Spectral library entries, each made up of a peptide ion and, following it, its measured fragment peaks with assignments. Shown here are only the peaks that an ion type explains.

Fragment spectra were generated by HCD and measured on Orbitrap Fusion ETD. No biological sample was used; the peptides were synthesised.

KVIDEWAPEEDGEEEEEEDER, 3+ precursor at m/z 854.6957
	102.055 [11] "immonium E"
	175.119 [17] "y1"
	187.071 [9] "int(GE)"
	199.107 [28] "int(PE-CO)"
	227.103 [43] "int(PE)"
	241.081 [16] "int(EE-H2O)"
	259.093 [10] "int(EE)"
	304.162 [75] "y2"
	356.146 [37] "int(PEE)"
	419.187 [14] "y3"
	471.173 [40] "int(PEED)"
	502.196 [10] "int(DEWA)"
	548.230 [26] "y4"
	657.231 [13] "int(PEEDGE)"
	677.270 [48] "y5"
	771.406 [17] "b6"
	806.314 [70] "y6"
	814.441 [10] "a7"
	842.442 [100] "b7"
	852.323 [17] "y14-NH3 2+"
	860.815 [17] "y14 2+"
	935.369 [69] "y7"
	1046.389 [14] "y8-H2O"
	1064.407 [41] "y8"
	1250.472 [13] "y10"
	1251.464 [15] "y10 isotope"
Est. probability: 99%